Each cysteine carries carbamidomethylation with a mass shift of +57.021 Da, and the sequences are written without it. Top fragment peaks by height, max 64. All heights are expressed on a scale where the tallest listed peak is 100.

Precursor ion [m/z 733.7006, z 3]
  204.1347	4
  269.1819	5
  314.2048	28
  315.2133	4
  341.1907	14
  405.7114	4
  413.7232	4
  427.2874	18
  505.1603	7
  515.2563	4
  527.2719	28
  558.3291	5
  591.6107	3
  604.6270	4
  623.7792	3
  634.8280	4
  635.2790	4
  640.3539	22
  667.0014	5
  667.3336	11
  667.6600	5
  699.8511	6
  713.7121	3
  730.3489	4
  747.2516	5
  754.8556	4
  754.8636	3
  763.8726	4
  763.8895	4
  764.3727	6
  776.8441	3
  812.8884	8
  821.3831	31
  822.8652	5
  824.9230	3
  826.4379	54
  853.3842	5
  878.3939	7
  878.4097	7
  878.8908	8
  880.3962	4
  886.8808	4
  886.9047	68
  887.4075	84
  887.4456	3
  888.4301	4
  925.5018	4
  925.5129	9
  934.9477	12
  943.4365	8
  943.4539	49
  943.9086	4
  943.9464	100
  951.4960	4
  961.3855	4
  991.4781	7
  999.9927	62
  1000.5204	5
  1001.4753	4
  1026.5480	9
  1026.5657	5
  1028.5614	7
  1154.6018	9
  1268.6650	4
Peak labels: 887.4075 = y14++ isotope | 886.9047 = y14++ | 999.9927 = y16++ | 826.4379 = y6 | 943.4539 = y15++ | 821.3831 = y13++ | 314.2048 = b3 | 527.2719 = y4 | 640.3539 = y5 | 427.2874 = b4 | 341.1907 = y3 | 934.9477 = y15-NH3++ | 1026.5480 = y8 | 1154.6018 = y9 | 878.8908 = y14-NH3++ isotope | 812.8884 = y13-NH3++ | 505.1603 = int MDEE | 991.4781 = y16-NH3++ | 878.3939 = y14-NH3++ | 764.3727 = y12++ isotope | 558.3291 = b5 | 204.1347 = y2 | 634.8280 = y10++ | 925.5018 = y7 | 763.8726 = y12++ | 1268.6650 = y10 | 515.2563 = int QTVW | 413.7232 = y6++ | 754.8636 = y12-H2O++
First choice: SIIIMDEENQTVWLWHGK
Match probability: 99%
PTMs: none; Theoretical neutral mass: 2198.0830 Da; Intensity explained: 68%; From protein: Gelsolin-like domain-containing protein (NEF87_004609, A0ABY6HXS0)

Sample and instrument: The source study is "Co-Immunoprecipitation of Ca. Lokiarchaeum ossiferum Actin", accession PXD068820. Sampled organism(s): Candidatus Lokiarchaeum ossiferum. The sample: material: formaldehyde-crosslinked cell lysate; treatment: anti-Lokiactin antibody pull-down; extract: immunoprecipitation, on-bead digest. The protein sample was treated with trypsin for digestion. Acquired on timsTOF HT.